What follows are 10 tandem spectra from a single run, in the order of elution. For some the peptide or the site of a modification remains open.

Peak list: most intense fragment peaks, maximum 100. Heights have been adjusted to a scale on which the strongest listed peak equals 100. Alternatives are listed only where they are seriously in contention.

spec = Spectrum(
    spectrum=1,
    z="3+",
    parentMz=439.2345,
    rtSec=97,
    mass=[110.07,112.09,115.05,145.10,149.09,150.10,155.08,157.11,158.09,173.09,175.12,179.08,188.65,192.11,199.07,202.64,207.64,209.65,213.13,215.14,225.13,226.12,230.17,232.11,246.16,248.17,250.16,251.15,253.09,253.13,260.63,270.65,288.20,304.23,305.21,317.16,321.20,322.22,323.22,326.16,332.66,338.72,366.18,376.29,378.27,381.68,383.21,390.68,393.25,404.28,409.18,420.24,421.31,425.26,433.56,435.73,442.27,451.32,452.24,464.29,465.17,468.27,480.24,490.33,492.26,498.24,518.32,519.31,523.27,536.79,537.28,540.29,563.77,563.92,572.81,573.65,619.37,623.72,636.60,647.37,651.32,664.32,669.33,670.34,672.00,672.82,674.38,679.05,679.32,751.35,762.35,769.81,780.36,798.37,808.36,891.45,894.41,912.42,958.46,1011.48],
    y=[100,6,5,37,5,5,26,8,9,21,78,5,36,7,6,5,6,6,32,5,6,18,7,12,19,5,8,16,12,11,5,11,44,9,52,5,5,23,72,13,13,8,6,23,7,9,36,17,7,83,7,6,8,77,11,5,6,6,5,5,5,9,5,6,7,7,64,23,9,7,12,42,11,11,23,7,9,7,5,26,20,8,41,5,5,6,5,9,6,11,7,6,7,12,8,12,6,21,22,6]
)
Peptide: [TMTpro]-VNEEDHLR
Certainty: high, 99%
Could also be: -
Matched peaks: 110.07 [H immonium], 404.28 [b1], 175.12 [y1], 425.26 [y3], 518.32 [b2], 305.21 [whole tag], 288.20 [y2], 540.29 [y4], 669.33 [y5], 213.13 [y3 2+], 647.37 [b3], 376.29 [a1], 912.42 [y7], 651.32 [y5-H2O], 390.68 [y6-H2O 2+], 326.16 [y5-H2O 2+], 891.45 [b5], 798.37 [y6], 253.09 [DH internal], 270.65 [y4 2+], 433.56 [precursor-NH3 3+], 158.09 [y1-NH3], 619.37 [a3], 523.27 [y4-NH3], 157.11 [y1-H2O], 780.36 [y6-H2O], 490.33 [a2], 894.41 [y7-H2O], 112.09 [R-NH3 immonium], 366.18 [DHL internal]

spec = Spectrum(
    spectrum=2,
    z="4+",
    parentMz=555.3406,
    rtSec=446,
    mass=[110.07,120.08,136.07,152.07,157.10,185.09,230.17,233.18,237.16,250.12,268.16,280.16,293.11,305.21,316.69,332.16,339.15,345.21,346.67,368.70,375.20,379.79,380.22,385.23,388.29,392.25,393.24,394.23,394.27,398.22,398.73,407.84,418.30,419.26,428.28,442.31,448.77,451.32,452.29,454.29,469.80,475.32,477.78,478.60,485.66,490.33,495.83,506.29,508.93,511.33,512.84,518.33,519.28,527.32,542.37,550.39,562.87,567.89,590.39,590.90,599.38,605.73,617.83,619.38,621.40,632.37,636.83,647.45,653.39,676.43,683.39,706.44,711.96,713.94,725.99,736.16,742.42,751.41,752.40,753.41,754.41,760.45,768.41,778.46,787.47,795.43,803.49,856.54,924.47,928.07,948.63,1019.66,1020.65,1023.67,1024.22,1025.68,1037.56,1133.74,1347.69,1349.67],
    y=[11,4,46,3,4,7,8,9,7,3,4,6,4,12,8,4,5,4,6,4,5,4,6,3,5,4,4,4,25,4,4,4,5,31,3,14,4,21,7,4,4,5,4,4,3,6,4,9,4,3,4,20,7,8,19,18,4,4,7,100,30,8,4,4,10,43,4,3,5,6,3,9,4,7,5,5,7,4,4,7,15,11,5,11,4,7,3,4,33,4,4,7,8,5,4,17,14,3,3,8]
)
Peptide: [TMTpro]-NVNYEIPSLK[TMTpro]K[TMTpro] selected as M+1
Certainty: high, 99%
Could also be: -
Matched peaks: 590.90 [y5 2+], 136.07 [Y immonium], 632.37 [b3], 924.47 [b5], 419.26 [b1], 394.27 [y5 3+], 451.32 [y1], 518.33 [b2], 542.37 [y4 2+], 442.31 [y2 2+], 1037.56 [b6], 305.21 [whole tag], 185.09 [PS internal], 795.43 [b4], 490.33 [a2], 157.10 [PS-CO internal], 293.11 [YE internal], 711.96 [y7 2+], 647.45 [y6 2+]

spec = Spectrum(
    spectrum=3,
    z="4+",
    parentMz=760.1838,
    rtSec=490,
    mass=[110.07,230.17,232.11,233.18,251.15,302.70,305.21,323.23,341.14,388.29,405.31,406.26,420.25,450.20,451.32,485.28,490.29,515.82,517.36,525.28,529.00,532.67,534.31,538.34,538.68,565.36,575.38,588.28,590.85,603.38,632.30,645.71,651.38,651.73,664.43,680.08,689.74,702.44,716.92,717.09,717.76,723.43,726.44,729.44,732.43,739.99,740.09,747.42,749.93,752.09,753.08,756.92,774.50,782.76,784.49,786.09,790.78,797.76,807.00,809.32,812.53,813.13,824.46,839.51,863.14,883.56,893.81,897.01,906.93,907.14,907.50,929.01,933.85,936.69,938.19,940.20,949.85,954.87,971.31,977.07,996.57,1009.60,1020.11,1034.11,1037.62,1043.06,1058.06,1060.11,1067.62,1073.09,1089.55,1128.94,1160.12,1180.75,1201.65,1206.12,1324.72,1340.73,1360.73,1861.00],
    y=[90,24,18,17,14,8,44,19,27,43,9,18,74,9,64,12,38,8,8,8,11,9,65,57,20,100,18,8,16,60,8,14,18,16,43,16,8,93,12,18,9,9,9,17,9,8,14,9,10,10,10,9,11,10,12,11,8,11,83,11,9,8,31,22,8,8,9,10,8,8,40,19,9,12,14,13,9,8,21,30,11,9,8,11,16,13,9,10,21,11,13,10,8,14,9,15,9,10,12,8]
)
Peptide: [TMTpro]-QGIVHLDLK[TMTpro]PENIM[Oxidation]C[Carbamidomethyl]VNK[TMTpro] selected as M+1
Certainty: high, 98%
Could also be: -
Matched peaks: 565.36 [y2], 702.44 [b4], 110.07 [H immonium], 807.00 [b9 2+], 420.25 [b5 2+], 534.31 [b7 2+], 451.32 [y1], 603.38 [b3], 538.34 [b9 3+], 305.21 [whole tag], 664.43 [y3], 907.50 [y5-CH4SO], 490.29 [b2], 824.46 [y4], 977.07 [b12 2+], 341.14 [PEN internal], 839.51 [b5], 1067.62 [b7], 929.01 [y10 2+], 575.38 [a3], 590.85 [b8 2+], 251.15 [HL internal], 1043.06 [y12 2+], 774.50 [LDLK[TMTpro] internal], 897.01 [y10-CH4SO 2+]

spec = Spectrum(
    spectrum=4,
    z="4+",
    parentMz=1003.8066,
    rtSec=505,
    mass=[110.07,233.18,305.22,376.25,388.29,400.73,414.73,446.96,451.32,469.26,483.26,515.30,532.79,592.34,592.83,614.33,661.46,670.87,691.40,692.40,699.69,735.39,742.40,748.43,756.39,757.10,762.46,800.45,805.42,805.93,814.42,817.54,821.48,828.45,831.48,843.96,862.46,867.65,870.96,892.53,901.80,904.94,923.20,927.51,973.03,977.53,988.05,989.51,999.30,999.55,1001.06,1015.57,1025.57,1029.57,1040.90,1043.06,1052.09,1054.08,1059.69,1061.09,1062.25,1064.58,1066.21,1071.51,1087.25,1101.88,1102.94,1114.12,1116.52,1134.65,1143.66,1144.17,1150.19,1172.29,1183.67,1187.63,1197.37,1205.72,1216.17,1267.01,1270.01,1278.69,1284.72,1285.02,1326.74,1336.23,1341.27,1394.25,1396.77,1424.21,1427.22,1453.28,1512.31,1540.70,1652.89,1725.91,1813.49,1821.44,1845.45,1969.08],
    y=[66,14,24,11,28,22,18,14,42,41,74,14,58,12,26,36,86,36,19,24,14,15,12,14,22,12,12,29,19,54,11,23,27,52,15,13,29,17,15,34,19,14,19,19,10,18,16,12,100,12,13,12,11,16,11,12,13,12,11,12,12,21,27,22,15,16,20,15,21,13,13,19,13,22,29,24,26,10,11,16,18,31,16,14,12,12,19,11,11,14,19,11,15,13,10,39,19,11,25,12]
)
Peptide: [TMTpro]-ALSDHHVYLEGTLLK[TMTpro]PNMVTPGHAC[Carbamidomethyl]PIK[TMTpro] selected as M+1
Certainty: high, 99%
Could also be: -
Matched peaks: 999.30 [precursor-NH3 4+], 661.46 [y3], 483.26 [b6 2+], 110.07 [H immonium], 532.79 [b7 2+], 805.93 [y12-H2O 2+], 828.45 [b5], 451.32 [y1], 1725.91 [y13], 614.33 [b8 2+], 670.87 [b9 2+], 892.53 [y5], 1183.67 [y8], 821.48 [y4], 592.83 [y8 2+ isotope], 692.40 [y10 2+], 1187.63 [b27 3+], 1064.58 [b7], 805.42 [b12-H2O 2+], 927.51 [b14 2+], 691.40 [b4], 414.73 [b5 2+], 1284.72 [y9], 1029.57 [y6], 870.96 [b13 2+], 735.39 [b10 2+], 515.30 [y6 2+], 1143.66 [b15 2+], 1134.65 [b15-H2O 2+], 999.55 [precursor-NH3 4+ isotope], 1336.23 [y19 2+], 592.34 [y8 2+], 814.42 [b12 2+], 376.25 [b1]

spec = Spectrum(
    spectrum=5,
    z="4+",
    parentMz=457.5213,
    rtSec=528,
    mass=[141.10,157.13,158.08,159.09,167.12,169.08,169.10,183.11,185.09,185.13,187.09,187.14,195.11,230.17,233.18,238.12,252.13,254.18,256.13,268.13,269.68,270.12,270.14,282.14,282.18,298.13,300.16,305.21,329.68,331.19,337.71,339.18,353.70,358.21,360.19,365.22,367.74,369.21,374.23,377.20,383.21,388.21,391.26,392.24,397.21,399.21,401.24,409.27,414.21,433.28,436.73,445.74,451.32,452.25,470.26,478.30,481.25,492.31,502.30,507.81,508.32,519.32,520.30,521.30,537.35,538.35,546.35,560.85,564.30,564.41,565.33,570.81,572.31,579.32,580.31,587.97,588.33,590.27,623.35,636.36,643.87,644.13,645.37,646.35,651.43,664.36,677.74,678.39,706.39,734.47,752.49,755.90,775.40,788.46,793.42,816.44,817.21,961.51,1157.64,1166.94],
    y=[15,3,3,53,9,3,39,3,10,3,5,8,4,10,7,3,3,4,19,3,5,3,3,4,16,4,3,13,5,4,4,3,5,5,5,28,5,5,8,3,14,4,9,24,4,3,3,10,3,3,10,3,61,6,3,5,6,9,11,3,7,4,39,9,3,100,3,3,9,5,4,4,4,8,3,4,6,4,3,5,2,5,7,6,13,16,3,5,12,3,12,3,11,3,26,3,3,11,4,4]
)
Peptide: [TMTpro]-SQWSPALTISK[TMTpro] selected as M+1
Certainty: high, 99%
Could also be: -
Matched peaks: 538.35 [y2], 451.32 [y1], 159.09 [W immonium], 169.10 [PA internal], 520.30 [b2], 793.42 [b4], 392.24 [b1], 256.13 [SPA internal], 282.18 [PAL internal], 141.10 [PA-CO internal], 651.43 [y3], 305.21 [whole tag], 752.49 [y4], 706.39 [b3], 775.40 [b4-H2O], 961.51 [b6], 502.30 [b2-H2O], 185.09 [SP internal], 492.31 [a2], 508.32 [y7-H2O 2+], 645.37 [y9-NH3 2+], 367.74 [y4-H2O 2+], 678.39 [a3], 369.21 [SPAL internal], 269.68 [y2 2+], 1157.64 [b8-H2O], 157.13 [AL-CO internal], 238.12 [SPA-H2O internal], 560.85 [y8 2+], 734.47 [y4-H2O], 185.13 [AL internal]

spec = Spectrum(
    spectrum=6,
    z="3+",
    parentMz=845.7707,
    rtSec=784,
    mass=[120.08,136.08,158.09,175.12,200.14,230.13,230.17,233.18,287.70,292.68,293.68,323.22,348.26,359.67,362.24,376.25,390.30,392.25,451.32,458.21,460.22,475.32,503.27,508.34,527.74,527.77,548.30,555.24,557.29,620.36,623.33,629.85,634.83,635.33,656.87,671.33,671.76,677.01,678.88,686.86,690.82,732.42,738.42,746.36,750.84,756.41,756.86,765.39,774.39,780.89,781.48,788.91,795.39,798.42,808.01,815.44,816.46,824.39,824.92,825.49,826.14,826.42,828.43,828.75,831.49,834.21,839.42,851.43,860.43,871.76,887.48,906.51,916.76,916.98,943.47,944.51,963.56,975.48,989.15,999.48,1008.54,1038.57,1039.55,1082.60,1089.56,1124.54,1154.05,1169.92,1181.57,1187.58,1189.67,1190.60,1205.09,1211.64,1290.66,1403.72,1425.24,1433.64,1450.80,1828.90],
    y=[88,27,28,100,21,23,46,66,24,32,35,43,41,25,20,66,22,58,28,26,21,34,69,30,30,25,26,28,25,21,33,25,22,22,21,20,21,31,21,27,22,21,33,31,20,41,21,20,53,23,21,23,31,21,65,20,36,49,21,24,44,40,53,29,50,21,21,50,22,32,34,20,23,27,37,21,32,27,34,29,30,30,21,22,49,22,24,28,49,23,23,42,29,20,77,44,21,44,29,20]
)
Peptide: [TMTpro]-VQ[Ammonia-loss]RAVC[Carbamidomethyl]MLSNTTAIAEAWAR
Certainty: very low, 35%
Could also be: -
Matched peaks: 175.12 [y1], 1290.66 [y12], 503.27 [y4], 774.39 [b11 2+], 851.43 [b13-H2O 2+], 1089.56 [y10], 1403.72 [y13], 887.48 [y8], 623.33 [b8 2+], 158.09 [y1-NH3], 916.98 [b14 2+], 860.43 [b13 2+], 824.92 [b12 2+], 798.42 [y7-H2O], 765.39 [b11-H2O 2+]

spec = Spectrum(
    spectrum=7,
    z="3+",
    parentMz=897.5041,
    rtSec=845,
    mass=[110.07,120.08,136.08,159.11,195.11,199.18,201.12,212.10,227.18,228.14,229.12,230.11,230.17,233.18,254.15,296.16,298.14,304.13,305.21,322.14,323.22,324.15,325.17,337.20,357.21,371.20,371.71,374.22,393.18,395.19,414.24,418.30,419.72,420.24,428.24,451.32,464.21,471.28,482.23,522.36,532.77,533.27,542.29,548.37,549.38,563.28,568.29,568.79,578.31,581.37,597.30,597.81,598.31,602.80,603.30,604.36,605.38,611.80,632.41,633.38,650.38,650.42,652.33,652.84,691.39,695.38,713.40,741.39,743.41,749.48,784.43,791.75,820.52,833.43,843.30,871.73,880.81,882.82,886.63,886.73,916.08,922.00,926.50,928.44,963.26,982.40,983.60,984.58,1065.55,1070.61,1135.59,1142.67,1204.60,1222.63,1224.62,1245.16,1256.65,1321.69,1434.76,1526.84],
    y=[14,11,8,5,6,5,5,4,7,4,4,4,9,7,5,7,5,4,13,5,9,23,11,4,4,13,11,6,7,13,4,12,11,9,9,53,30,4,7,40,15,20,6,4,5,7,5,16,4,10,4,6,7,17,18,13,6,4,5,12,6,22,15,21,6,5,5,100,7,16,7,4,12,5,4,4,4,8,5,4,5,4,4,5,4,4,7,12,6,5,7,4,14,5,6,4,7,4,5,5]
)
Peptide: [TMTpro]-IYC[Carbamidomethyl]PPEASVLLASYAVQAK[TMTpro] selected as M+2
Certainty: high, 99%
Could also be: -
Matched peaks: 741.39 [b3], 451.32 [y1], 522.36 [y2], 324.15 [PPE internal], 650.42 [y3], 749.48 [y4], 1204.60 [b8-H2O], 395.19 [PPEA internal], 305.21 [whole tag], 418.30 [b1], 633.38 [y3-NH3], 820.52 [y5], 581.37 [b2], 136.08 [Y immonium], 482.23 [PPEAS internal], 1135.59 [b7], 983.60 [y6], 393.18 [ASYA internal], 632.41 [y3-H2O], 1222.63 [b8], 298.14 [PEA internal], 1434.76 [b10], 322.14 [ASY internal], 1070.61 [y7], 713.40 [a3], 1321.69 [b9], 304.13 [ASY-H2O internal]

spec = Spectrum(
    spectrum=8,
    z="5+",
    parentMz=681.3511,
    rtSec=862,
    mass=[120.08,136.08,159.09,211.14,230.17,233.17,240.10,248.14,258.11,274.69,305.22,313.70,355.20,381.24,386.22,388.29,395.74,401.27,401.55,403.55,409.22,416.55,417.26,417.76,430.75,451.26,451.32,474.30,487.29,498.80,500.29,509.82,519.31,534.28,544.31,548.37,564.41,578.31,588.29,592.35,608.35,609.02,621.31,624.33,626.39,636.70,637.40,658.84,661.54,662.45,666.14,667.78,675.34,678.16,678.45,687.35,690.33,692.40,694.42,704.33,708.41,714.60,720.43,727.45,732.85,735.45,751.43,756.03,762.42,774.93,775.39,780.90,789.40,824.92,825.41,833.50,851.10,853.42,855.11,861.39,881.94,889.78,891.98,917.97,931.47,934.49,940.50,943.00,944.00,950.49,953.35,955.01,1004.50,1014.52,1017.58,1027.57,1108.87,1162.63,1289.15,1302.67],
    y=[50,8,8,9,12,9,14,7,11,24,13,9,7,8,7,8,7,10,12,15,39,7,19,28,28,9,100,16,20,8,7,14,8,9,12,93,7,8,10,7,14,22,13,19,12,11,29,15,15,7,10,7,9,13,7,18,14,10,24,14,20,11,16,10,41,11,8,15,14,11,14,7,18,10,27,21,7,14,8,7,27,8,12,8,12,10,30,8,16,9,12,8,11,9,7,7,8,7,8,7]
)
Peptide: [TMTpro]-AIHYALNC[Carbamidomethyl]C[Carbamidomethyl]GLAGGVEQFISDIC[Carbamidomethyl]PK[TMTpro] selected as M+1
Certainty: high, 99%
Could also be: -
Matched peaks: 451.32 [y1], 548.37 [y2], 120.08 [F immonium], 732.85 [b10 2+], 430.75 [b5 2+], 825.41 [b12 2+ isotope], 881.94 [b14 2+], 274.69 [y2 2+], 708.41 [y3], 487.29 [b6 2+], 624.33 [b8 2+], 789.40 [b11 2+], 853.42 [b13 2+], 931.47 [b15 2+], 544.31 [b7 2+], 626.39 [b3], 824.92 [b12 2+], 313.70 [b3 2+], 136.08 [Y immonium]

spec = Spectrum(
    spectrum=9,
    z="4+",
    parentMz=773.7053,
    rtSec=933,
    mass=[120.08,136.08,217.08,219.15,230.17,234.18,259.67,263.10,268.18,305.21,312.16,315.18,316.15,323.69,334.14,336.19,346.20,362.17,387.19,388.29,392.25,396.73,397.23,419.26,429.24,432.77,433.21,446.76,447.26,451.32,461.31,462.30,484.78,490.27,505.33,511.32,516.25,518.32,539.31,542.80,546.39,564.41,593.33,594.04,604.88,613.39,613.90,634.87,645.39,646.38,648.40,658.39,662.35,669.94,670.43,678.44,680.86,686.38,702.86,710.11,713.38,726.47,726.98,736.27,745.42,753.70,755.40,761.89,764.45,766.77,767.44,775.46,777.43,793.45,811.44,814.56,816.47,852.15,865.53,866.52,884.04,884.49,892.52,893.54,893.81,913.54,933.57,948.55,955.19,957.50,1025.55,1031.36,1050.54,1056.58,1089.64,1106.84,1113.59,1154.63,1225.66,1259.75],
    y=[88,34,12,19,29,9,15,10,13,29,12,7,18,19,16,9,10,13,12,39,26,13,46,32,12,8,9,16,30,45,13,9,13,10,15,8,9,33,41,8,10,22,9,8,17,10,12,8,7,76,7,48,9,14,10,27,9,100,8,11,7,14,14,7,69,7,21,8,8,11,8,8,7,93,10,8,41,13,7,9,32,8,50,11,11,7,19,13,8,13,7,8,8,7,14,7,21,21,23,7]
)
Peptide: [TMTpro]-NVQFVFDAVTDVIIK[TMTpro]N[Deamidated]NLK[TMTpro] selected as M+1
Certainty: fairly high, 85%
Could also be: -
Matched peaks: 793.45 [b4], 120.08 [F immonium], 646.38 [b3], 892.52 [b5], 451.32 [y1], 518.32 [b2], 419.26 [b1], 884.04 [y10 2+], 305.21 [whole tag], 678.44 [y3], 1225.66 [b8], 564.41 [y2], 1154.63 [b7], 933.57 [y11 2+], 316.15 [VTD internal], 604.88 [y5-NH3 2+], 334.14 [FDA internal], 669.94 [y6 2+], 726.47 [y7 2+], 362.17 [VFD internal], 429.24 [TDVI internal], 613.39 [y5 2+], 546.39 [y2-H2O], 775.46 [y4-H2O]

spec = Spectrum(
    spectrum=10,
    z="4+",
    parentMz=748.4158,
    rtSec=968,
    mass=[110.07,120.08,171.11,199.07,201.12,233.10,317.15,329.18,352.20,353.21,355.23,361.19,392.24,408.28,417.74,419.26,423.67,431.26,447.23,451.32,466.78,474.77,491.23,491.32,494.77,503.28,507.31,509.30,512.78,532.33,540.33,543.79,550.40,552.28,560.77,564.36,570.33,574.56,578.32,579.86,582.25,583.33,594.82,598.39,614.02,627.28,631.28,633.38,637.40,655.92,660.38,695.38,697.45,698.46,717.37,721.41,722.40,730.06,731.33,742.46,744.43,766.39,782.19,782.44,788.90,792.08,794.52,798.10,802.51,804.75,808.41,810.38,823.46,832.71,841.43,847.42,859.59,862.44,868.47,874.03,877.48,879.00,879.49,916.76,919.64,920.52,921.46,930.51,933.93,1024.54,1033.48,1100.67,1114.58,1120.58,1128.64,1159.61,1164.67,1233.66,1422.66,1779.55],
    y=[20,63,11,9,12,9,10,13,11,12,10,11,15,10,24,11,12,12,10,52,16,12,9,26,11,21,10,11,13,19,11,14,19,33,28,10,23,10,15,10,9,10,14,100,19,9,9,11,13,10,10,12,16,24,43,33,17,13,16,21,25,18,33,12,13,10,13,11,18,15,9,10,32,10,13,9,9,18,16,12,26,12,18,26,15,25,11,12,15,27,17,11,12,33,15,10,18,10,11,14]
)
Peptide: [TMTpro]-SVTELNGDIITNTMTLGDIVFK[TMTpro] selected as M+1
Certainty: fairly high, 90%
Could also be: -
Matched peaks: 598.39 [y2], 120.08 [F immonium], 451.32 [y1], 721.41 [b4], 1120.58 [b8], 491.32 [b2], 698.46 [y3 isotope], 697.45 [y3], 392.24 [b1], 329.18 [ITN internal], 879.00 [y13 2+], 930.51 [b6-H2O], 317.15 [TNT internal], 564.36 [a3], 447.23 [TMTL internal], 1233.66 [b9]

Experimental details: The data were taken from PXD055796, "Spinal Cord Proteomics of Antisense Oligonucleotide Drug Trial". Organism(s): Homo sapiens. The sample: run type: fraction series; material: spinal cord tissue; extract: high-pH reversed-phase peptide fraction; fraction: 24. Proteolysis: trypsin. Mass spectrometer: Orbitrap Astral. Fragmentation method: HCD.